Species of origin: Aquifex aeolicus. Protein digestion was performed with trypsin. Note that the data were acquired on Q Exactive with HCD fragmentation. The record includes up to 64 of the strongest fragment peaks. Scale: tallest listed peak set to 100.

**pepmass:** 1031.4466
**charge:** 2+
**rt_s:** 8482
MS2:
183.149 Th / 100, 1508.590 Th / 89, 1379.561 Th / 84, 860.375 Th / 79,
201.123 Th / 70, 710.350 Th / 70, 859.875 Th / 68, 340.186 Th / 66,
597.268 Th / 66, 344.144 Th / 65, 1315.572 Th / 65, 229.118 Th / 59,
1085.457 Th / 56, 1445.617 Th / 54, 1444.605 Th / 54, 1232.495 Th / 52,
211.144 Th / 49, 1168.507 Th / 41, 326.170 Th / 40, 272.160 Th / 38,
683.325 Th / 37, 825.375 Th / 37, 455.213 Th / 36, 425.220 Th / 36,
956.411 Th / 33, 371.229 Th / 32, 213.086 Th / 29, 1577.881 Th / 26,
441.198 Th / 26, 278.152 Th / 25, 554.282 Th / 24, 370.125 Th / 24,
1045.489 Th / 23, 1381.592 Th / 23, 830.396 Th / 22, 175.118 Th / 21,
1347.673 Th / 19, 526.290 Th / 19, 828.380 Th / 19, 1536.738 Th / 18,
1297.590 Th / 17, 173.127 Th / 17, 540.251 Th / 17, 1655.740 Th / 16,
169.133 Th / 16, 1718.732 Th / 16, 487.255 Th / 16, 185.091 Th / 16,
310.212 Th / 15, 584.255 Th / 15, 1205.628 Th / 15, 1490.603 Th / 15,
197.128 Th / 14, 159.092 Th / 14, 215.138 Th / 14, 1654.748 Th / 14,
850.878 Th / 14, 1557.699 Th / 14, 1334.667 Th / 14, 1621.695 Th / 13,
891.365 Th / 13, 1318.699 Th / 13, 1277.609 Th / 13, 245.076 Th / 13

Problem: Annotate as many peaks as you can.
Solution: y2 (278.152), y3 (425.220), y4 (540.251), y5 (597.268), y6 (710.350), y7 (825.375), y8 (956.411), y9 (1085.457), y10 (1232.495), y11 (1379.561), y12 (1508.590), y13 (1621.695), y14 (1718.732), y14^2+ (859.875), b2 (229.118), b3 (344.144), b4 (441.198), b5 (554.282), b6 (683.325), b7 (830.396), y11-64 (1315.572), y12-64 (1444.605), y12-18 (1490.603), y13-64 (1557.699), y14-64 (1654.748), y14-18^2+ (850.878), a2 (201.123), internal PI-28 (183.149), internal DP-28 (185.091), internal PI (211.144), internal DP (213.086), internal ED (245.076), internal DPI (326.170), internal PIE (340.186), internal EDPI (455.213), internal PIEF (487.255), y14^2+ iso1 (860.375), y12-64 iso1 (1445.617), y14-64 iso1 (1655.740)

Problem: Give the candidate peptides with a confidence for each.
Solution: VEDPIEFM[Oxidation]EMDLGDFMK, 0.99

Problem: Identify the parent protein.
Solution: Uncharacterized protein (aq_809, O66992), residues 148 to 164.

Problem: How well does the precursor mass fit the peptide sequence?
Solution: Calc. m/z 1031.4463, error +0.3 ppm.

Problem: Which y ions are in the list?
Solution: y2, y3, y4, y5, y6, y7, y8, y9, y10, y11, y12, y13 and y14.

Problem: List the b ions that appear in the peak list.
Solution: b2, b3, b4, b5, b6 and b7.